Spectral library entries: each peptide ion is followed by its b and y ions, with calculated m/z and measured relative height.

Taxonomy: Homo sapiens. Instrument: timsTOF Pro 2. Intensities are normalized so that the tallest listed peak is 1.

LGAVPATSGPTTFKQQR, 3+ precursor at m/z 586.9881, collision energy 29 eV
242.150:0.51 "b3"
303.178:0.07 "y2"
341.218:0.46 "b4"
353.703:0.28 "y5++"
404.227:0.17 "y6++"
431.236:0.36 "y3"
503.277:0.25 "y8++"
531.788:0.17 "y9++"
559.331:0.07 "y4"
575.304:0.08 "y10++"
625.828:0.51 "y11++"
661.347:0.37 "y12++"
664.864:0.06 "b14++"
706.399:0.23 "y5"
709.873:1.00 "y13++"
759.407:0.54 "y14++"
807.447:0.26 "y6"
823.436:0.13 "y16++"
908.495:0.07 "y7"
1005.548:0.07 "y8"
1062.569:0.16 "y9"
1149.601:0.27 "y10"
1321.686:0.16 "y12"

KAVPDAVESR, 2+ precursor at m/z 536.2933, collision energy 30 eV
262.151:0.29 "y2"
299.208:0.39 "b3"
490.262:0.38 "y4"
561.299:0.43 "y5"
582.325:0.15 "b6"
676.326:0.34 "y6"
773.379:1.00 "y7"
810.436:0.14 "b8"
872.447:0.30 "y8"
943.484:0.32 "y9"

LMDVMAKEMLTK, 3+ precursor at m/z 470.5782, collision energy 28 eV
410.733:0.89 "y7++"
525.788:0.92 "y9++"
583.301:1.00 "y10++"
621.328:0.90 "y5"
749.423:0.43 "y6"
820.460:0.59 "y7"
951.500:0.38 "y8"
1050.569:0.32 "y9"